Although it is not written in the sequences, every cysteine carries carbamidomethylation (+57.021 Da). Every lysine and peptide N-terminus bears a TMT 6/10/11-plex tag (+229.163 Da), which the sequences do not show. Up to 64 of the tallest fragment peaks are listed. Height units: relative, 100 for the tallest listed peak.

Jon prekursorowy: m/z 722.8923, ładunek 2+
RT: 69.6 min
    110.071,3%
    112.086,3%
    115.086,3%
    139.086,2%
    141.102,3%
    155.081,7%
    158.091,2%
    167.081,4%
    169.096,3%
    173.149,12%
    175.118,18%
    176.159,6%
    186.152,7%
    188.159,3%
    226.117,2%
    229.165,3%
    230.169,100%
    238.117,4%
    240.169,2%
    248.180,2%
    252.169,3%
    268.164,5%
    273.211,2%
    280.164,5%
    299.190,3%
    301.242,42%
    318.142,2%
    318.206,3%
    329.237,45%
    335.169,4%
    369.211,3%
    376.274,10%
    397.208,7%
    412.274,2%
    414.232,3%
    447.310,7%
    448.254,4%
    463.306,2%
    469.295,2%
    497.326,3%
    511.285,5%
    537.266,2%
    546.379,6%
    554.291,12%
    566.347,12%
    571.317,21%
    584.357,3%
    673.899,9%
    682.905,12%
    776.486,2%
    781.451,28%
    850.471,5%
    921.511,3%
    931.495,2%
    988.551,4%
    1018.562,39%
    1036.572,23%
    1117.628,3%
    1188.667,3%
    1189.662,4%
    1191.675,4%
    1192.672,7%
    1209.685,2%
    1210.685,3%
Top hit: VPAS[+79.9663]PLPGLER
P(correct): 0.99
Mods: phosphorylation on S4; Formula: C59[13C]4H107N15[15N]O20P; Theoretical neutral mass: 1443.7690 Da; Precursor mass error: +0.7 ppm; Share of listed intensity explained: 66%; Bond coverage: 5 of 10; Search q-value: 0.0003; Organism: Homo sapiens; Residues the ladder does not order: P2-A3, P5-L6, P7-E10
Marked peaks: 175.118 -> y1, 571.317 -> y5, 781.451 -> y7, 329.237 -> b1, 497.326 -> b3, 158.091 -> y1-NH3, 554.291 -> y5-NH3, 850.471 -> y8-H3PO4, 921.511 -> y9-H3PO4, 1018.562 -> y10-H3PO4, 566.347 -> b4-H3PO4, 776.486 -> b6-H3PO4, 301.242 -> a1, 673.899 -> prec-H3PO4^2, 141.102 -> int(PA-CO), 155.081 -> int(PG), 169.096 -> int(PA), 268.164 -> int(LPG), 397.208 -> int(PGLE), 112.086 -> imm R-NH3, 230.169 -> tag ion

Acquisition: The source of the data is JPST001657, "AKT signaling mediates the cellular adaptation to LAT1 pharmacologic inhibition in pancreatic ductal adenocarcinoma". Species: Homo sapiens. Proteins were proteolysed with trypsin. Which instrument? Q Exactive.